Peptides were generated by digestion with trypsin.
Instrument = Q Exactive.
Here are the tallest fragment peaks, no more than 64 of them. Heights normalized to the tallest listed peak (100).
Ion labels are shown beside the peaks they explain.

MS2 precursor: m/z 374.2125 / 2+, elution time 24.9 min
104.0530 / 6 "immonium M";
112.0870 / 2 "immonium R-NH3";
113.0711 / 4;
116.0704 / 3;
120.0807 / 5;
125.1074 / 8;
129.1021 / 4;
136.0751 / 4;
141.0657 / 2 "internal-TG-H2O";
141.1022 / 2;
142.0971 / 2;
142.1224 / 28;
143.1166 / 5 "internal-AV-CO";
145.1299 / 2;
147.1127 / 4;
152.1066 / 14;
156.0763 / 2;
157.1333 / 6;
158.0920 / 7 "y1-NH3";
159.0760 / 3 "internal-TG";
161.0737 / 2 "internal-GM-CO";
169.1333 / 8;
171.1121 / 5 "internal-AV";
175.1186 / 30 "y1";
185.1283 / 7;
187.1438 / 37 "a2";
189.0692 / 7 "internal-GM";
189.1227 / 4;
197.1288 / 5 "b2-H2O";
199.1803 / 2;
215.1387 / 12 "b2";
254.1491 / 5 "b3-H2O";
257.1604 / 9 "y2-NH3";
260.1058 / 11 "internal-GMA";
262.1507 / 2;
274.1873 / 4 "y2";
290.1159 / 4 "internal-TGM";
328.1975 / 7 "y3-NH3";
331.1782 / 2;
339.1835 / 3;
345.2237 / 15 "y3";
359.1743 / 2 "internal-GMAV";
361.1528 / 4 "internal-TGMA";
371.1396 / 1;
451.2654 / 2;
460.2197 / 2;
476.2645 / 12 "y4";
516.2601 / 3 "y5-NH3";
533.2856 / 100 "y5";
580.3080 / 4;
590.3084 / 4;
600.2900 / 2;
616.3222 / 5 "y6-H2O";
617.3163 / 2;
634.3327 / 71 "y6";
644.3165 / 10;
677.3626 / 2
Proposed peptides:
1. LTGMAVR (0.99)
Modifications: none | Formula: C31H58N10O9S | Theoretical neutral mass: 746.4109 Da | Error: -0.6 ppm | Intensity explained: 72% | Bond coverage: 6 of 6 | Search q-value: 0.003 | Residues the ladder does not order: none